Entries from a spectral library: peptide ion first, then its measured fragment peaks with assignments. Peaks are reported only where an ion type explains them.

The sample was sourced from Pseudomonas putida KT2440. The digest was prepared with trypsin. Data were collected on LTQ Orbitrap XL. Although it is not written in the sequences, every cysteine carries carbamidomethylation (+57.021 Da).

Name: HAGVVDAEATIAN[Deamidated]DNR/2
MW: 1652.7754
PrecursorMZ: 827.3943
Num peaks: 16
181.11 22 a2
209.10 100 b2
266.12 3 b3
289.16 59 y2
337.20 14 a4
365.19 33 b4
404.19 38 y3
464.26 21 b5
519.22 7 y4
818.39 28 parent-H2O^2
1004.46 8 y9
1075.49 15 y10
1190.52 25 y11
1289.59 28 y12
1445.68 57 y14
1516.70 7 y15
Assignment confidence: 99%